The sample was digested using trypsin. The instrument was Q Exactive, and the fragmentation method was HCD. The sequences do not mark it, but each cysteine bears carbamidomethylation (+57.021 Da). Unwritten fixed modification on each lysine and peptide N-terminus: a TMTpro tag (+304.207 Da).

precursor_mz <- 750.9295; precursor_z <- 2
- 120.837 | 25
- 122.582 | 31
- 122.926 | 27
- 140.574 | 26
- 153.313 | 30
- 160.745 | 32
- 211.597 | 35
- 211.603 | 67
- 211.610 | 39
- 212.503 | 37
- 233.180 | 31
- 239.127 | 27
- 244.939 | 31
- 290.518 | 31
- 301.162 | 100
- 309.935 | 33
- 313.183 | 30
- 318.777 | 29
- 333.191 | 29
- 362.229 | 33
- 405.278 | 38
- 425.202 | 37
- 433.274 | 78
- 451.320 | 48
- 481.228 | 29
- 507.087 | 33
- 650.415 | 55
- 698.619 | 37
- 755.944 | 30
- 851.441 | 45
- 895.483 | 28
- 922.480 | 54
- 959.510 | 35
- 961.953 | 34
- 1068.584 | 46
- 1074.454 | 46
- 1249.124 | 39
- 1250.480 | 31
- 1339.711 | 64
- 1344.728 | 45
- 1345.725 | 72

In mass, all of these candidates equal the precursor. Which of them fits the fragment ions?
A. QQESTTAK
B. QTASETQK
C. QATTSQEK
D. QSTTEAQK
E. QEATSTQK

Select D (QSTTEAQK). Ion matches (b and y): 3 for A, 4 for B, 3 for C, 6 for D and 4 for E.

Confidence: 90%
Annotation: a1 (405.278); b1 (433.274); y1 (451.320); y3 (650.415); b5 (851.441); b6 (922.480); y7 (1068.584)